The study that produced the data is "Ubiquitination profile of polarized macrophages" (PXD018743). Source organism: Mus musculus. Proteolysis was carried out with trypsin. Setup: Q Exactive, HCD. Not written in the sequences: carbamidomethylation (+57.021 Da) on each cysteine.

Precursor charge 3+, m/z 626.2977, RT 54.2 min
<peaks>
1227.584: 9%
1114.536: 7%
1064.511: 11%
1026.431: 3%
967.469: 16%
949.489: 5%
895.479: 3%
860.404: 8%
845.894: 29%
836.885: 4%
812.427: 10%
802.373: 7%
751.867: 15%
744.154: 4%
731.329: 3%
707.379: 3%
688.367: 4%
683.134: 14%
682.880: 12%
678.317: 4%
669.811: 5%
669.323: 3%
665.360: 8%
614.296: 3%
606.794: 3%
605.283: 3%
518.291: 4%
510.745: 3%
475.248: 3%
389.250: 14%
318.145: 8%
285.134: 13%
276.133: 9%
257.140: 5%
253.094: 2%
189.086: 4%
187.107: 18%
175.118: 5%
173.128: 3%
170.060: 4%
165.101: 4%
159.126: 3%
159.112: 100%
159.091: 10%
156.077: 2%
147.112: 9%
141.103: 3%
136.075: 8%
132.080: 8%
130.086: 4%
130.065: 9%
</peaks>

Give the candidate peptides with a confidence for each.
SVSTFQYDHFFEK(gg)K [0.99]

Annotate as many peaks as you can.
[(147.112, "y1"), (389.250, "y2"), (518.291, "y3"), (665.360, "y4"), (812.427, "y5"), (949.489, "y6"), (475.248, "y6 2+"), (1064.511, "y7"), (1227.584, "y8"), (614.296, "y8 2+"), (678.317, "y9 2+"), (802.373, "y11 2+"), (845.894, "y12 2+"), (187.107, "b2"), (130.086, "y1-NH3"), (605.283, "y8-H2O 2+"), (669.323, "y9-H2O 2+"), (669.811, "y9-NH3 2+"), (836.885, "y12-H2O 2+"), (159.112, "a2"), (189.086, "internal ST"), (253.094, "internal DH"), (257.140, "internal HF-CO"), (276.133, "internal FQ"), (285.134, "internal HF"), (136.075, "Imm-Y")]

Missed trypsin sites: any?
No missed cleavages.

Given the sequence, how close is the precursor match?
m/z calculated: 626.3003. Resulting error: -4.2 ppm.